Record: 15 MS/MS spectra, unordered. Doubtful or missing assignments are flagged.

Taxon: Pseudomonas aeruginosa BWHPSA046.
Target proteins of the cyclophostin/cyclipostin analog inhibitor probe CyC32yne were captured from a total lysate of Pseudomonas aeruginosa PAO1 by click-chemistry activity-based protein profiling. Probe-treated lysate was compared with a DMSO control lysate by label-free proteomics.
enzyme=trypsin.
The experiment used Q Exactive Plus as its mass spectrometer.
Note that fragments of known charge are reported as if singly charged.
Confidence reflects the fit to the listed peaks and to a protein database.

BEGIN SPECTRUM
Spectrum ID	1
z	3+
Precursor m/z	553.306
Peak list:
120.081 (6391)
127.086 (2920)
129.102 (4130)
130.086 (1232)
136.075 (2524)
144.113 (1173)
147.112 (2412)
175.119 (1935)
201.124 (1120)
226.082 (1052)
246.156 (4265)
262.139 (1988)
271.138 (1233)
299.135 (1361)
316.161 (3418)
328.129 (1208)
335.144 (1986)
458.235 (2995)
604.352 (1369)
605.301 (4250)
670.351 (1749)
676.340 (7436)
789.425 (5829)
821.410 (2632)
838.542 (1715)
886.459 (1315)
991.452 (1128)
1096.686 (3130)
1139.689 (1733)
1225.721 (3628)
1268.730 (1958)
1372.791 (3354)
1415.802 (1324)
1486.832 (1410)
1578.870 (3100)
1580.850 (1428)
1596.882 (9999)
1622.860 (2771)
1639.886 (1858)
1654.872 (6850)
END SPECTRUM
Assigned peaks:
ion	m/z
imm(F)	120.081
y1-H2O	129.102
y1-NH3	130.086
y1	147.112
b2-NH3	226.082
y2	262.139
y9	1139.689
y10	1268.730
y11	1415.802
Call: QNFEQVRPLLK[Carbamyl]DK
Probability correct: 35%
Lower-ranked matches: none found
Neutral mass: 1656.896 Da

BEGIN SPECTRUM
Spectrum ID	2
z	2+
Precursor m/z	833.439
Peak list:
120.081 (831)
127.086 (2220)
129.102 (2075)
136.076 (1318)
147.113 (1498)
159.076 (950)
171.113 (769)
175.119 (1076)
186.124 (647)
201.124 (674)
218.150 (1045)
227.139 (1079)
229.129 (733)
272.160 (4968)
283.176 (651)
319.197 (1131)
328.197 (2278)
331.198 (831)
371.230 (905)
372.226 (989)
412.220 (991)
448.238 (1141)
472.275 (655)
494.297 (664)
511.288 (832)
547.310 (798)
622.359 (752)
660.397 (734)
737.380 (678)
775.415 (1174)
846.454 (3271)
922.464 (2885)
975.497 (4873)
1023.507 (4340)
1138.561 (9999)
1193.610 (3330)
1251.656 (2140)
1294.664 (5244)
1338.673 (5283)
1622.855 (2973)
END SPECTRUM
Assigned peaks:
ion	m/z
a2	129.102
imm(Y)	136.076
y1	147.113
y2-NH3	201.124
y2	218.150
internal GK[Carbamyl]	229.129
y3	319.197
b3	328.197
internal K[Carbamyl]SL	372.226
y4	448.238
b5-NH3	511.288
y5	547.310
y6	660.397
y7	775.415
y8	846.454
y9	975.497
y10	1138.561
y11	1251.656
y12	1338.673
Call: VGK[Carbamyl]SLYEADLVETAK
Probability correct: 90%
Lower-ranked matches: none found
Molecular formula: C73H120N18O26
Theoretical neutral mass: 1664.8621 Da
Neutral mass: 1664.863 Da
Order not fixed by the main ion series: V1-K3

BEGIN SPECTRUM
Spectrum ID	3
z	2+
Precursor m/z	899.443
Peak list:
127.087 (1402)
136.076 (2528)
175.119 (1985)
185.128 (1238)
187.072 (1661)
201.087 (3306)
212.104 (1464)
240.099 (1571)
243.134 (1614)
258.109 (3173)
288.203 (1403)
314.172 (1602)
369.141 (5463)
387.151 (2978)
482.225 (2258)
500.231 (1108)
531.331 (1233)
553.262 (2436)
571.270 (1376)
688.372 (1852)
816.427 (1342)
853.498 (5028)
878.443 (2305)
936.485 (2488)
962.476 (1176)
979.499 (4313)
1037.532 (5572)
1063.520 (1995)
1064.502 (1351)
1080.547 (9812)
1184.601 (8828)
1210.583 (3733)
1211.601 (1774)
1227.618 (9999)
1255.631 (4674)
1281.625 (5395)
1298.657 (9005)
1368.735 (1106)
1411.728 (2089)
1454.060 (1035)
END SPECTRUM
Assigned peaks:
ion	m/z
imm(Y)	136.076
y1	175.119
internal LA	185.128
b2	187.072
internal AE	201.087
b3-H2O	240.099
internal EL	243.134
b3	258.109
y2	288.203
internal AEL	314.172
b4-H2O	369.141
b4	387.151
b5-H2O	482.225
b5	500.231
b6-H2O	553.262
b6	571.270
y5	688.372
y6	816.427
y7-NH3	962.476
y7	979.499
y8-NH3	1063.520
y8	1080.547
y9-NH3	1210.583
y9	1227.618
y10-NH3	1281.625
y10	1298.657
y11	1411.728
Call: EGAELAFTYQNDK[Carbamyl]LR
Probability correct: 90%
Lower-ranked matches: none found
Molecular formula: C78H120N22O27
Theoretical neutral mass: 1796.8693 Da
Neutral mass: 1796.871 Da
Order not fixed by the main ion series: E1-G2, N11-K13

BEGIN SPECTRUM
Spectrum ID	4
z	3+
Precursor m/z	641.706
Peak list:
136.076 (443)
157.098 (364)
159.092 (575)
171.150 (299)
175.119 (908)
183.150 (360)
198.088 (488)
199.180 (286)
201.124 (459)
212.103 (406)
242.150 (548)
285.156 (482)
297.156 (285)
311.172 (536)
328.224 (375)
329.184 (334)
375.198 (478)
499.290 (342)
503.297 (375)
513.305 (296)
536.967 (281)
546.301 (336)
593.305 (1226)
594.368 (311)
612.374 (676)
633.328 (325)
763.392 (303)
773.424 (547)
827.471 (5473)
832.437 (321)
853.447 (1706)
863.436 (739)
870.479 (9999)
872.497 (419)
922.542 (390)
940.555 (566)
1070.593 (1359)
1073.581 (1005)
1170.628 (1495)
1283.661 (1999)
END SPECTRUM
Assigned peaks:
ion	m/z
b2	157.098
y1	175.119
internal SL	201.124
internal PN	212.103
internal LQ	242.150
b3	285.156
internal LQS-H2O	311.172
internal TLL	328.224
internal LQS	329.184
y3	375.198
b5	499.290
y4	546.301
b6-H2O	594.368
b6	612.374
y6	773.424
y7-NH3	853.447
y7	870.479
b9-H2O	922.542
b9	940.555
y9	1070.593
Call: VGQTLLLQSLPNLK[Carbamyl]AER
Probability correct: 90%
Lower-ranked matches: none found
Molecular formula: C84H147N25O26
Theoretical neutral mass: 1922.0949 Da
Neutral mass: 1922.096 Da
Order not fixed by the main ion series: V1-G2, T4-L5, L7-Q8, N12-L13, A15-E16

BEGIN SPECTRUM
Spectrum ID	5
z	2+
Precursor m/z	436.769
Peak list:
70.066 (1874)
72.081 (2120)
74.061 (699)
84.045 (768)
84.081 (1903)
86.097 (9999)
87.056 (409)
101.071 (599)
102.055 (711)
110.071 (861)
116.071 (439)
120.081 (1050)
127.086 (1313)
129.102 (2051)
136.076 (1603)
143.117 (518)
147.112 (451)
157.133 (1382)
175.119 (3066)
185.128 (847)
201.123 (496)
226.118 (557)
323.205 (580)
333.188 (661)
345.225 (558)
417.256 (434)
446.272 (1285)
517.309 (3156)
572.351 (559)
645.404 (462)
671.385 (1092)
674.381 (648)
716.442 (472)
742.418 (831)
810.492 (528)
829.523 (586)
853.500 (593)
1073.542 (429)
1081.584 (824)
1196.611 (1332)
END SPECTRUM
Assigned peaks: no ion series assigned
Call: no peptide assigned
Neutral mass: 871.523 Da

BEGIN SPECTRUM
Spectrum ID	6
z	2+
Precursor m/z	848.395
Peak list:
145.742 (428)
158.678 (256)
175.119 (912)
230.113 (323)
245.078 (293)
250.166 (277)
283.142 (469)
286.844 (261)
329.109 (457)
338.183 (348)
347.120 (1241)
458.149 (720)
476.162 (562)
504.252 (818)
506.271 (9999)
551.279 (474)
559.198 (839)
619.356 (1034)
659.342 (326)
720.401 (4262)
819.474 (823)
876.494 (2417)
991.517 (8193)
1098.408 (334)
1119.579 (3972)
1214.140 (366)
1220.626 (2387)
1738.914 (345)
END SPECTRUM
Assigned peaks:
ion	m/z
y1	175.119
internal TQ	230.113
internal DE	245.078
b4-H2O	329.109
y2	338.183
b4	347.120
b5-H2O	458.149
b5	476.162
y4	506.271
b6-H2O	559.198
y5	619.356
y6	720.401
y7	819.474
y8	876.494
y9	991.517
y10	1119.579
y11	1220.626
Call: SSGDETQN[Deamidated]GVTLPAYR
Probability correct: 99%
Lower-ranked matches: none found
Molecular formula: C70H110N20O29
Theoretical neutral mass: 1694.7748 Da
Neutral mass: 1694.775 Da
Order not fixed by the main ion series: S1-D4, P13-A14

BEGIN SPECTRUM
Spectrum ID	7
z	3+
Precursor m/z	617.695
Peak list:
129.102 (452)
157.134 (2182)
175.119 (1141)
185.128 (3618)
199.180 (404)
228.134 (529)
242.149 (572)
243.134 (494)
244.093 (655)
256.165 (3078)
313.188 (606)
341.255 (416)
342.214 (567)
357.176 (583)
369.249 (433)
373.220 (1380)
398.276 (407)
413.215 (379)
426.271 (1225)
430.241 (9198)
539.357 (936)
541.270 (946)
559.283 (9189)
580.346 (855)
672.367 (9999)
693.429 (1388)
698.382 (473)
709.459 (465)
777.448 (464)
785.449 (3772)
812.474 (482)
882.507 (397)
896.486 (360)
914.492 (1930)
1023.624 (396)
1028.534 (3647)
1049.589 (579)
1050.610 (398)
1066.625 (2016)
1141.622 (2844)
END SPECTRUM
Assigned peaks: no ion series assigned
Call: none found
Neutral mass: 1850.063 Da

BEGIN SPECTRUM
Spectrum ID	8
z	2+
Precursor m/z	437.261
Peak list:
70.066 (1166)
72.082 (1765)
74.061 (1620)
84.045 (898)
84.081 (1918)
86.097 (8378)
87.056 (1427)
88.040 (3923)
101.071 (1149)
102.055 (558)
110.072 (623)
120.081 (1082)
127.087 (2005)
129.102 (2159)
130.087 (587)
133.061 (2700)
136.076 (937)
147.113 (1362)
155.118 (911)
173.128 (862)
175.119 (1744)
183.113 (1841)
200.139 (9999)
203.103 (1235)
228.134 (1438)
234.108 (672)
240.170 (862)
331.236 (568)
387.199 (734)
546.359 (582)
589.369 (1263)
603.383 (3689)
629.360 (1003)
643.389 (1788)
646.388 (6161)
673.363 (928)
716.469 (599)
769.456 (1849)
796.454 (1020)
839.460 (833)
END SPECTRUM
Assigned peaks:
ion	m/z
imm(K-NH3)	84.081
imm(L/I)	86.097
a1	87.056
y1-H2O	129.102
y1-NH3	130.087
y1	147.113
a2	200.139
b2	228.134
y3	331.236
internal GSK[Carbamyl]A	387.199
y5	589.369
y6-NH3	629.360
y6	646.388
Call: NLGSK[Carbamyl]AIK
Probability correct: 90%
Lower-ranked matches: none found
Molecular formula: C37H68N12O12
Theoretical neutral mass: 872.5080 Da
Neutral mass: 872.507 Da
Order not fixed by the main ion series: N1-L2, S4-K5, A6-I7

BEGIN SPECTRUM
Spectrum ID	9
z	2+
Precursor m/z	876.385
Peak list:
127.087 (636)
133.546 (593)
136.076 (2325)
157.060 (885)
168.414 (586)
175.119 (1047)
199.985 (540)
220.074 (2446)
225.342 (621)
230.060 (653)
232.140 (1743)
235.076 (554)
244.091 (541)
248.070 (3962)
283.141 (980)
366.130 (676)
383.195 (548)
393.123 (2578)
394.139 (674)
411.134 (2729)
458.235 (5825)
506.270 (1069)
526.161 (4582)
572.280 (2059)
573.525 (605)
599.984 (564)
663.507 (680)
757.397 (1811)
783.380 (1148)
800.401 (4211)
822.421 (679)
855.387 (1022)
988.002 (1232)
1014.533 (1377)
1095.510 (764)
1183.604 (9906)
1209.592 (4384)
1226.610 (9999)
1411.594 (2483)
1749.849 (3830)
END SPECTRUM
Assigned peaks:
ion	m/z
imm(Y)	136.076
y1	175.119
a2	220.074
b2-H2O	230.060
y2	232.140
b2	248.070
internal SYD	366.130
b3-H2O	393.123
b3	411.134
y4	458.235
b4	526.161
y5	572.280
y7-NH3	783.380
y7	800.401
y9	1014.533
y11-NH3	1209.592
y11	1226.610
Call: C[Carbamidomethyl]SYDPDTLGK[Carbamyl]NPEGR
Probability correct: 90%
Lower-ranked matches: none found
Molecular formula: C71H110N22O28S
Theoretical neutral mass: 1750.7581 Da
Neutral mass: 1750.755 Da
Order not fixed by the main ion series: C1-S2, P5-D6, T7-L8, G9-K10, P12-E13

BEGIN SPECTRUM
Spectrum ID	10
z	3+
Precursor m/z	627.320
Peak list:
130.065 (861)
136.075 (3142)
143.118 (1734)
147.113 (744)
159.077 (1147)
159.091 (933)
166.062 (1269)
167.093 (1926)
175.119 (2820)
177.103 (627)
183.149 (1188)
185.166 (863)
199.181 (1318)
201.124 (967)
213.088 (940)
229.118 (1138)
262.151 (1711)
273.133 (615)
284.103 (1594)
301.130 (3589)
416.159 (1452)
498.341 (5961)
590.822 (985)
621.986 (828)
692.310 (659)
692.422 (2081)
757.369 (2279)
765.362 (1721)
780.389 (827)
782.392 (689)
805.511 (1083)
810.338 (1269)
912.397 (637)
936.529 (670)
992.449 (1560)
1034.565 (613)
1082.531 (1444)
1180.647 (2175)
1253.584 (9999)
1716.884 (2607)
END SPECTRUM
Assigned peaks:
ion	m/z
imm(Y)	136.075
y1	175.119
a2	273.133
b2	301.130
b3	416.159
y4	498.341
y5	692.422
y6	805.511
y9	1180.647
y14	1716.884
Call: YHDLGNPDYLH[Carbamidomethyl]PLLR
Probability correct: 90%
Lower-ranked matches: none found
Molecular formula: C86H126N24O24
Theoretical neutral mass: 1878.9377 Da
Neutral mass: 1878.938 Da
Order not fixed by the main ion series: L4-N6, P7-Y9, P12-L14

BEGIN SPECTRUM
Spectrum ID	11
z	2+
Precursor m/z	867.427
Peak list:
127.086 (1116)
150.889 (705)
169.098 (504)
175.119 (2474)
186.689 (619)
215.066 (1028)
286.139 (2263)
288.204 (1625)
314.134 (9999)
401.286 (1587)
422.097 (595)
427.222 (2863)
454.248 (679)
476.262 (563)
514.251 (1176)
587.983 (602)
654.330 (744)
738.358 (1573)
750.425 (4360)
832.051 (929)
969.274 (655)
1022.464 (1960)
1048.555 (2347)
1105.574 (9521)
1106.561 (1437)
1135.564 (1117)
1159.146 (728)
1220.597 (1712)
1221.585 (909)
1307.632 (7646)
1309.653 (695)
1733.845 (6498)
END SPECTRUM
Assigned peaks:
ion	m/z
y1	175.119
b2	215.066
a3	286.139
y2	288.204
b3	314.134
y3	401.286
b4	427.222
b5	514.251
y12 2+	654.330
y6	750.425
y9	1048.555
y10	1105.574
y11	1220.597
y12	1307.632
precursor	1733.845
Call: [Formyl]-GEVISDGPSNPHDILR
Probability correct: 85%
Lower-ranked matches: none found
Molecular formula: C73H116N22O27
Theoretical neutral mass: 1732.8380 Da
Neutral mass: 1732.839 Da
Order not fixed by the main ion series: G1-E2, P8-N10, P11-D13

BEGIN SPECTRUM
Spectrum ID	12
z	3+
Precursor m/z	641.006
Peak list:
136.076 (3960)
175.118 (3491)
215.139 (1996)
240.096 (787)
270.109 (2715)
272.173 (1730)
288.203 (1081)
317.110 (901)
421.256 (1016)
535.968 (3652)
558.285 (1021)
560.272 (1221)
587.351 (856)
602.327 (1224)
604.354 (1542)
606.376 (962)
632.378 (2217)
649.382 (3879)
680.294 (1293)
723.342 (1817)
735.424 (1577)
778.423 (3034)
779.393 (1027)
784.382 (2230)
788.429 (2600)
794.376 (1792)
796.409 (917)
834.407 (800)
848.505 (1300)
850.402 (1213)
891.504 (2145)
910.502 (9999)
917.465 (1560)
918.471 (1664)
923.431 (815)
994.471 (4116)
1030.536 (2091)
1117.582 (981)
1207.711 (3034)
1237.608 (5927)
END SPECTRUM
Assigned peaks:
ion	m/z
y1	175.118
y3	421.256
y5	649.382
y6	778.423
b7-H2O	784.382
y7	891.504
Call: ETITKDNVEIEGK[Carbamyl]FVR
Probability correct: 40%
Lower-ranked matches: none found
Neutral mass: 1919.996 Da

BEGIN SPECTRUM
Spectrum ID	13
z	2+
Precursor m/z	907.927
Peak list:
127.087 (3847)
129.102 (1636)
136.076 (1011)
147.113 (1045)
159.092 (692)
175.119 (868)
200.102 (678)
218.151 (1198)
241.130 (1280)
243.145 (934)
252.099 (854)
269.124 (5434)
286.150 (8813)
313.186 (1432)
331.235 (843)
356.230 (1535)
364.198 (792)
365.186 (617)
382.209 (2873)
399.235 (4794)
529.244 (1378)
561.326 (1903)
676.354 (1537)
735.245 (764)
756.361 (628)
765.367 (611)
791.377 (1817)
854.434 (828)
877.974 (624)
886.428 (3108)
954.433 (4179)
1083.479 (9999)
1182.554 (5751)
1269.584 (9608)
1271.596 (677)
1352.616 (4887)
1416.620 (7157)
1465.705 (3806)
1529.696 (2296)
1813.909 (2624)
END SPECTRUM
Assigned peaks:
ion	m/z
y1-H2O	129.102
imm(Y)	136.076
y1	147.113
y2	218.151
b2-NH3	269.124
b2	286.150
y3	331.235
b3-NH3	382.209
b3	399.235
b4-NH3	529.244
y5	561.326
y6	676.354
y13-H2O 2+	756.361
y13 2+	765.367
y7	791.377
y8	954.433
y9	1083.479
y10	1182.554
y11	1269.584
y12-CH4SO	1352.616
y12	1416.620
y13-CH4SO	1465.705
y13	1529.696
Call: NK[Carbamyl]LM[Oxidation]SVEYDDTELAK
Probability correct: 90%
Lower-ranked matches: none found
Molecular formula: C76H123N19O30S
Theoretical neutral mass: 1813.8404 Da
Neutral mass: 1813.839 Da
Order not fixed by the main ion series: N1-K2, T11-E12

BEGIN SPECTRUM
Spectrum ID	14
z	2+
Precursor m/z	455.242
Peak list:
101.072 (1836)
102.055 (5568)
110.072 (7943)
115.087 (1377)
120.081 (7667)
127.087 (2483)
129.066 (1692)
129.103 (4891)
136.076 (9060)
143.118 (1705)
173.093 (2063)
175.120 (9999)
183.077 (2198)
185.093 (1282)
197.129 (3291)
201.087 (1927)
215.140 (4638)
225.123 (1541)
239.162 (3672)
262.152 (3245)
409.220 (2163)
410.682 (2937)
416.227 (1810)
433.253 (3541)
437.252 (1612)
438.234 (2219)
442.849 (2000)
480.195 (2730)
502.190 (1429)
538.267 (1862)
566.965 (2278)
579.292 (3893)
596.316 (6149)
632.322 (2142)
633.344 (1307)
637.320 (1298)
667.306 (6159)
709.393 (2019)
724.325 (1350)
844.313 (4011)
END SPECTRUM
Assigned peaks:
ion	m/z
a1	102.055
imm(Y)	136.076
a2	173.093
y1	175.120
b2-H2O	183.077
b2	201.087
y2	262.152
y3-NH3	416.227
y3	433.253
y4-NH3	579.292
y4	596.316
Call: EALYK[Carbamyl]SR
Probability correct: 90%
Lower-ranked matches: none found
Molecular formula: C39H64N12O13
Theoretical neutral mass: 908.4716 Da
Neutral mass: 908.469 Da
Order not fixed by the main ion series: E1-A2

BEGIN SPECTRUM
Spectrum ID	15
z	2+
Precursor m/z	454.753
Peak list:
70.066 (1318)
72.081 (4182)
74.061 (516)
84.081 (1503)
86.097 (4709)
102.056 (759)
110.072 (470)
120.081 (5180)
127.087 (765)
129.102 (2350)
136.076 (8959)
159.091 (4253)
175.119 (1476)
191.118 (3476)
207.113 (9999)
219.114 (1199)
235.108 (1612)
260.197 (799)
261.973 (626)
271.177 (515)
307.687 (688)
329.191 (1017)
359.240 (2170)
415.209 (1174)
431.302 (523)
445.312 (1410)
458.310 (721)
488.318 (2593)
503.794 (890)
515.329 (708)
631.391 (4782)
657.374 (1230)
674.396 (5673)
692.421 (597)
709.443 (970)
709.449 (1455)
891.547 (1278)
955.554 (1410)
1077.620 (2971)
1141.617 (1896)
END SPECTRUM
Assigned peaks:
ion	m/z
imm(K-NH3)	84.081
imm(L/I)	86.097
y1-H2O	129.102
imm(Y)	136.076
imm(W)	159.091
a2	207.113
b2	235.108
y2	260.197
y5-NH3 2+	329.191
internal WGK[Carbamyl]	415.209
y3	431.302
y4	488.318
y5-NH3	657.374
y5	674.396
Call: AYWGK[Carbamyl]LK
Probability correct: 90%
Lower-ranked matches: none found
Molecular formula: C44H65N11O10
Theoretical neutral mass: 907.4916 Da
Neutral mass: 907.491 Da
Order not fixed by the main ion series: A1-Y2, L6-K7